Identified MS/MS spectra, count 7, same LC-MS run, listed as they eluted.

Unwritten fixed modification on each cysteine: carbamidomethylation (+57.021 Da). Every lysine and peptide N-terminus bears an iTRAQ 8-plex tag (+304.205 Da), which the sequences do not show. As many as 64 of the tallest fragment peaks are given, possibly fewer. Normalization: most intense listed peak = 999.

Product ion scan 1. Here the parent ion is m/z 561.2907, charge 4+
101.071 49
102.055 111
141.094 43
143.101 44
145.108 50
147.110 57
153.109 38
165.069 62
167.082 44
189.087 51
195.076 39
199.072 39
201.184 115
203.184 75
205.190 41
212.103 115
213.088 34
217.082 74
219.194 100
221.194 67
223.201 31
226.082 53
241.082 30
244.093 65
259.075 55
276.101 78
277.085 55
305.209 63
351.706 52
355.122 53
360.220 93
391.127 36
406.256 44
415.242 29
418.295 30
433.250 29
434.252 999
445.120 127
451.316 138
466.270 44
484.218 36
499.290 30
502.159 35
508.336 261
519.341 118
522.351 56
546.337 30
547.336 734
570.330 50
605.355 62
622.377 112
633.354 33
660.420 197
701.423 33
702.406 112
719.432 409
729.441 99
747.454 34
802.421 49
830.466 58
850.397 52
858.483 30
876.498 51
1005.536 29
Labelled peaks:
ion	m/z
y1+	451.32
y2+	508.34
y3+	622.38
y4+	719.43
y4++	360.22
b1+	434.25
b2+	547.34
b3+	660.42
b4+	747.45
b5+	876.50
b6+	1005.54
y3-NH3+	605.36
y4-H2O+	701.42
y4-NH3+	702.41
y4-NH3++	351.71
y5-NH3+	830.47
b4-H2O+	729.44
b5-H2O+	858.48
a1+	406.26
a2+	519.34
int SE-CO	189.09
int SE-H2O	199.07
int PN	212.10
int SE	217.08
int EN-H2O	226.08
int EN	244.09
int EM[Oxidation]-H2O	259.08
int M[Oxidation]Q	276.10
int EM[Oxidation]	277.09
int NEM[Oxidation]	391.13
immonium Q	101.07
immonium E	102.06
cleaved tag	305.21
Best hit: EILSEENEM[Oxidation]QPNGK
Reliability: 99%
Mods: oxidation on M9 | Precursor error: -3.2 ppm | Intensity explained: 74% | Order taken from the database: N7-Q10

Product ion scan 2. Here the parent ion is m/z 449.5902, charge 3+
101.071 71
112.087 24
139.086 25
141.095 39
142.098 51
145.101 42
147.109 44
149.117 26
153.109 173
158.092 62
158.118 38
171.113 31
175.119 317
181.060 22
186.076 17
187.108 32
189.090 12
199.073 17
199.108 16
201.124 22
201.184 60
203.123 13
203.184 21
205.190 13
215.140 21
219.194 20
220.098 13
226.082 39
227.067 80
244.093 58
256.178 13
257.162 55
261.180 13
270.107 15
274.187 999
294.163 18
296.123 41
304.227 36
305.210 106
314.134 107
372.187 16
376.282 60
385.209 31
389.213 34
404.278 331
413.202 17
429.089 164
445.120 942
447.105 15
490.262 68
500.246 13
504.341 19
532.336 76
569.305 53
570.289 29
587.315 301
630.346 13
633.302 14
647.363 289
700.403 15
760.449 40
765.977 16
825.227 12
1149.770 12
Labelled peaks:
ion	m/z
y1+	175.12
y2+	274.19
y3+	389.21
y4+	490.26
y5+	587.32
y5++	294.16
y6+	700.40
b1+	404.28
b2+	532.34
b3+	647.36
b4+	760.45
y1-NH3+	158.09
y2-H2O+	256.18
y2-NH3+	257.16
y3-NH3+	372.19
y5-H2O+	569.31
y5-NH3+	570.29
b3-NH3+	630.35
a1+	376.28
a2+	504.34
int PT-CO	171.11
int PT	199.11
int QD	244.09
int PTD-H2O	296.12
int PTD	314.13
int PTDV	413.20
immonium Q	101.07
immonium R-NH3	112.09
cleaved tag	305.21
Best hit: VQDLPTDVR
Reliability: 99%
Mods: only the fixed ones | Precursor error: -1.5 ppm | Intensity explained: 61% | Order taken from the database: none

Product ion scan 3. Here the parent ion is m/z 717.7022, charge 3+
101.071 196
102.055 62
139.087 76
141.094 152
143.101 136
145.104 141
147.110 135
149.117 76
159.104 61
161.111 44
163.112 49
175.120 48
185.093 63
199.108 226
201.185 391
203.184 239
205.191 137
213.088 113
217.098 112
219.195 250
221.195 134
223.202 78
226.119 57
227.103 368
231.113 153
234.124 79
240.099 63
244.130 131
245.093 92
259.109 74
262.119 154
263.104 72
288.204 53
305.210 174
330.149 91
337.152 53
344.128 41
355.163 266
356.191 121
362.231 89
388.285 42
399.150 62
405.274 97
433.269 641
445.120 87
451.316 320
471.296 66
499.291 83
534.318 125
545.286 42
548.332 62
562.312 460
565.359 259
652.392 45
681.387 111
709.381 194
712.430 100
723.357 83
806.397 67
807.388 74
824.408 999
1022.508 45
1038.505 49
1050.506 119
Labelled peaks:
ion	m/z
y1+	451.32
y2+	565.36
y3+	712.43
b1+	433.27
b2+	562.31
b3+	709.38
b4+	824.41
b6+	1050.51
y2-NH3+	548.33
b2-NH3+	545.29
b4-H2O+	806.40
b4-NH3+	807.39
a1+	405.27
a2+	534.32
a3+	681.39
a6+	1022.51
int PEQ-H2O	337.15
int PEQ	355.16
immonium Q	101.07
immonium E	102.06
cleaved tag	305.21
Best hit: QEFDPEQFNFNK
Reliability: 99%
Mods: only the fixed ones | Precursor error: -2.1 ppm | Intensity explained: 48% | Order taken from the database: P5-E6, Q7-N9

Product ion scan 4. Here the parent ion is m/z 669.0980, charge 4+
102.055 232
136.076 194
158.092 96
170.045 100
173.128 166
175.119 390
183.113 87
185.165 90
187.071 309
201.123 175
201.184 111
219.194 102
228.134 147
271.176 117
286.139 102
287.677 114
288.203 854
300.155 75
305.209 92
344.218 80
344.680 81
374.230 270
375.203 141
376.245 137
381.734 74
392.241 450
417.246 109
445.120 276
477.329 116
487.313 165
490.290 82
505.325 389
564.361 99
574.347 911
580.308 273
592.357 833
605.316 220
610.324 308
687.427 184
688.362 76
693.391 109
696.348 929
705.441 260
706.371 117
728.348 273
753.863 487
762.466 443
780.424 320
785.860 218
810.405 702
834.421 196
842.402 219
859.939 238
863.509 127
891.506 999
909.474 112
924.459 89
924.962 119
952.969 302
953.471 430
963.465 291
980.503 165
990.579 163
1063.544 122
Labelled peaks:
ion	m/z
y1+	175.12
y2+	288.20
y3+	417.25
y4+	580.31
y5+	693.39
y6+	780.42
y7+	909.47
y8+	980.50
y12++	728.35
y13++	785.86
y14++	842.40
b1+	392.24
b2+	505.33
b3+	592.36
b4+	705.44
b5+	762.47
b6+	891.51
b7+	990.58
y1-NH3+	158.09
y2-NH3+	271.18
y9-CH4SO+	1063.54
y12-CH4SO++	696.35
y13-CH4SO++	753.86
y14-CH4SO++	810.41
b2-H2O+	487.31
b3-H2O+	574.35
b4-H2O+	687.43
a2+	477.33
a3+	564.36
a6+	863.51
int LS-CO	173.13
int LS-H2O	183.11
int GE	187.07
int LS	201.12
int GEV	286.14
int LGE	300.16
immonium E	102.06
immonium Y	136.08
cleaved tag	305.21
Best hit: SLSLGEVLDGDRM[Oxidation]AESLYEIR
Reliability: 99%
Mods: oxidation on M13 | Precursor error: -0.2 ppm | Intensity explained: 74% | Order taken from the database: G10-M13

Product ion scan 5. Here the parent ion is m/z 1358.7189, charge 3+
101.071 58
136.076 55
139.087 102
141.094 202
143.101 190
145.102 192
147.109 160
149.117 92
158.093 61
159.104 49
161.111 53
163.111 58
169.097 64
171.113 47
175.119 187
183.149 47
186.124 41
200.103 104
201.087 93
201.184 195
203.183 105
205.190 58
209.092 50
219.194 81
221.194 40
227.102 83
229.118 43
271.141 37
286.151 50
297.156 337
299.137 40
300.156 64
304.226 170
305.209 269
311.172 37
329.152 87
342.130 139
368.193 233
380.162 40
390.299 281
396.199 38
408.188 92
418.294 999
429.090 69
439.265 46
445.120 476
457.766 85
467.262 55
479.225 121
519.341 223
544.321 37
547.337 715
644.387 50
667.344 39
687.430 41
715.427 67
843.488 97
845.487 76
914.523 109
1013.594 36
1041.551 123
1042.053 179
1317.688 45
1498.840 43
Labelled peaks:
ion	m/z
y1+	175.12
y4+	544.32
y7+	845.49
y13+	1498.84
y17++	1041.55
b1+	418.29
b2+	547.34
b3+	644.39
b4+	715.43
b5+	843.49
b6+	914.52
b7+	1013.59
y1-NH3+	158.09
y2-NH3+	286.15
a1+	390.30
a2+	519.34
a4+	687.43
int AQA	271.14
int PAQ	297.16
int VAE	300.16
int PVN	311.17
int PED	342.13
int PAQA	368.19
int PAQAV	467.26
immonium Q	101.07
immonium Y	136.08
cleaved tag	305.21
y17++ isotope	1042.05
Best hit: IEPAQAVAEVEPLPEDYYTRPVNLTEVTTLQQR
Reliability: 90%
Mods: only the fixed ones | Precursor error: +2.1 ppm | Intensity explained: 57% | Order taken from the database: A8-D16, Y17-R20, P21-E26, V27-T29, L30-Q32

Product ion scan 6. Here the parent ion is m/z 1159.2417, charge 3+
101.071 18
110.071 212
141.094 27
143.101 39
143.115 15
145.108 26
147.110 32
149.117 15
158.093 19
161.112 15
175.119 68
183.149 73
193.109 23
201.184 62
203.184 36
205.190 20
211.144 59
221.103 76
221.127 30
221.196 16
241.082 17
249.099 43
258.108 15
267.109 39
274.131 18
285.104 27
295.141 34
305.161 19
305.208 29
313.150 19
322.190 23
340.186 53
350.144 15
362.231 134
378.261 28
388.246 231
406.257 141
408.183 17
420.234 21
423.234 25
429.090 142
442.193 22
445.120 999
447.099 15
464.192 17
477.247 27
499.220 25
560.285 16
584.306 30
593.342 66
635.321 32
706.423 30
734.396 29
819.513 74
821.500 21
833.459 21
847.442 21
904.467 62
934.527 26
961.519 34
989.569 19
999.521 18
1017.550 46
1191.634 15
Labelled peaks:
ion	m/z
y1+	175.12
y2+	322.19
y3+	423.23
y5+	593.34
y6+	706.42
y7+	819.51
y8+	934.53
y10+	1191.63
b1+	406.26
b5+	847.44
b6+	904.47
b7+	1017.55
y1-NH3+	158.09
y2-NH3+	305.16
b7-H2O+	999.52
a1+	378.26
int PSQ-H2O	295.14
int PSQ	313.15
int PLE	340.19
int PSQE	442.19
int PLEH	477.25
int PSQEG	499.22
immonium Q	101.07
immonium H	110.07
cleaved tag	305.21
Best hit: TPSQEGLPLEHM[Oxidation]AGDQCIQEDLLGLTFR
Reliability: 90%
Mods: oxidation on M12 | Precursor error: -1.0 ppm | Intensity explained: 31% | Order taken from the database: P2-E5, P8-I18, Q19-E20, G24-L25

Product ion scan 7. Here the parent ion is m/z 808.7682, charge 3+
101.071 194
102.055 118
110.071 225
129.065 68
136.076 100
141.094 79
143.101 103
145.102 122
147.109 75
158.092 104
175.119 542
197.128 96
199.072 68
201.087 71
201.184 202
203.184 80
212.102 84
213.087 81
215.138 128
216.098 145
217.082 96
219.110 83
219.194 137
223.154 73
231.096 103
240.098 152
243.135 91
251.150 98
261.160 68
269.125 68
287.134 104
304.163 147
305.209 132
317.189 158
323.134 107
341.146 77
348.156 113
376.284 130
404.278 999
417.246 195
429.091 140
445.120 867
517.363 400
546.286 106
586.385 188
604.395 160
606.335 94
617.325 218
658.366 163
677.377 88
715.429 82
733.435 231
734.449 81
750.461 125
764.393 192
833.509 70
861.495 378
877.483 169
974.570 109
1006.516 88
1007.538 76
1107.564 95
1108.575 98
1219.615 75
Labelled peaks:
ion	m/z
y1+	175.12
y2+	304.16
y3+	417.25
y4+	546.29
y5+	617.33
y6+	764.39
y7+	877.48
y8+	1006.52
y9+	1107.56
b1+	404.28
b2+	517.36
b3+	604.40
b4+	733.44
b5+	861.50
b6+	974.57
y1-NH3+	158.09
y2-NH3+	287.13
b3-H2O+	586.39
b4-H2O+	715.43
a1+	376.28
a5+	833.51
int SE-H2O	199.07
int AE	201.09
int TE-H2O	213.09
int EL-CO	215.14
int SQ	216.10
int SE	217.08
int FA	219.11
int TE	231.10
int EL	243.14
int LF	261.16
int FAE	348.16
immonium Q	101.07
immonium E	102.06
cleaved tag	305.21
b4+ isotope	734.45
y9+ isotope	1108.58
Best hit: VLSEQLSQQTELFAEIER
Reliability: 99%
Mods: only the fixed ones | Precursor error: -0.9 ppm | Intensity explained: 63% | Order taken from the database: S7-Q9

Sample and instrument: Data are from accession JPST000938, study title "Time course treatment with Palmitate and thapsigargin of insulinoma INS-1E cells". The sample was prepared from Rattus rattus. Experimental condition: material: INS-1E insulinoma cells; strain: INS-1E. Cleaved with trypsin. Fragmentation by HCD; spectra measured on LTQ Orbitrap Velos.